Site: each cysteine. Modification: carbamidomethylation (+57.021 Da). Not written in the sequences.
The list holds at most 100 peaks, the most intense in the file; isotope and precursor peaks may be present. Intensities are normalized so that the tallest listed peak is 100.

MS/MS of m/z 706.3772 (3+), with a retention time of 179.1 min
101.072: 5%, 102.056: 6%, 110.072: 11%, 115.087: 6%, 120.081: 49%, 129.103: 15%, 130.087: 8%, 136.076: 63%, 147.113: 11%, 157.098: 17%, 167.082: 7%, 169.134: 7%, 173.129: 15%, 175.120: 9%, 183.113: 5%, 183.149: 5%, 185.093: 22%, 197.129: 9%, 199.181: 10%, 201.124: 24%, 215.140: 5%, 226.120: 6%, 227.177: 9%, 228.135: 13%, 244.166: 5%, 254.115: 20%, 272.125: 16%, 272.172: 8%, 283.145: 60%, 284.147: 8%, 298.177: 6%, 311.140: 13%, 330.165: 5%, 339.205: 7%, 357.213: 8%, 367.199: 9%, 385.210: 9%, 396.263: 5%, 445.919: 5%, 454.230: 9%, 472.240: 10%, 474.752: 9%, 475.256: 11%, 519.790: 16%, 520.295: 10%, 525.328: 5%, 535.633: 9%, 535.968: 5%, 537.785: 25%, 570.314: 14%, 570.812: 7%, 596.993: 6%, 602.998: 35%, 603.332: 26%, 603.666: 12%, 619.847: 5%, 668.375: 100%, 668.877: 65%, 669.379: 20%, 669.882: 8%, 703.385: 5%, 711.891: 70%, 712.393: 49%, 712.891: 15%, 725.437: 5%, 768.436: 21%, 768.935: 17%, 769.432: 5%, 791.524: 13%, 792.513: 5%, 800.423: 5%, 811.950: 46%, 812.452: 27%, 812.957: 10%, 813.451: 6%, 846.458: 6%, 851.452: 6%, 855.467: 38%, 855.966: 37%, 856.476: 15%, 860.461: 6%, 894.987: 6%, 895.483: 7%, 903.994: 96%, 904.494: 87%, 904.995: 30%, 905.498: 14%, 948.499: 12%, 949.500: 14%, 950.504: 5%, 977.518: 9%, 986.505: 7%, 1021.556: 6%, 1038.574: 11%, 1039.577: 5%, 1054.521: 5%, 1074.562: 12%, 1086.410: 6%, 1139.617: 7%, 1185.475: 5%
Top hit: YFPSSLSPVTPSESLPRPR (prob. 0.99)
Formula: C96H149N25O29
Theoretical neutral mass: 2116.0953 Da
From protein: CXXC-type zinc finger protein 1 (CXXC1, Q9P0U4)
Location: 218-236
Protein's organism: Homo sapiens
Stretches of unproven order: P11-L15, P16-R17
Peak identities:
  102.056 Imm-E
  120.081 Imm-F
  136.076 Imm-Y
  157.098 int. PS-28
  167.082 int. PS-18
  169.134 int. PV-28
  173.129 int. SL-28
  175.120 y1
  183.113 int. SL-18
  185.093 int. PS
  197.129 int. PV
  201.124 int. SL
  254.115 int. PSS-18
  272.125 int. PSS
  272.172 y2
  283.145 a2
  284.147 a2 isotope
  298.177 int. LSP
  311.140 b2
  330.165 int. ESL
  385.210 int. PSSL
  472.240 int. PSSLS
  519.790 y9^2+
  520.295 y9^2+ isotope
  525.328 y4
  570.314 y10^2+
  570.812 y10^2+ isotope
  602.998 y17^3+
  603.332 y17^3+ isotope
  603.666 y17^3+ 2nd isotope
  619.847 y11^2+
  668.375 y12^2+
  668.877 y12^2+ isotope
  669.379 y12^2+ 2nd isotope
  669.882 y12^2+ 3rd isotope
  711.891 y13^2+
  712.393 y13^2+ isotope
  712.891 y13^2+ 2nd isotope
  768.436 y14^2+
  768.935 y14^2+ isotope
  769.432 y14^2+ 2nd isotope
  811.950 y15^2+
  812.452 y15^2+ isotope
  812.957 y15^2+ 2nd isotope
  846.458 y16-18^2+
  855.467 y16^2+
  855.966 y16^2+ isotope
  856.476 y16^2+ 2nd isotope
  894.987 y17-18^2+
  895.483 y17-18^2+ isotope
  903.994 y17^2+
  904.494 y17^2+ isotope
  904.995 y17^2+ 2nd isotope
  905.498 y17^2+ 3rd isotope
  977.518 y18^2+
  1021.556 y9-17
  1038.574 y9
  1039.577 y9 isotope
  1139.617 y10

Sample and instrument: Source organism: Homo sapiens. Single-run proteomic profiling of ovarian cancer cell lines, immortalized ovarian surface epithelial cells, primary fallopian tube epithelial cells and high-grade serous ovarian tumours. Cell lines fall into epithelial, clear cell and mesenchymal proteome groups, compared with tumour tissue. Recorded for this sample: material: cell line; strain: A2780. The digesting enzyme was trypsin. These are HCD spectra.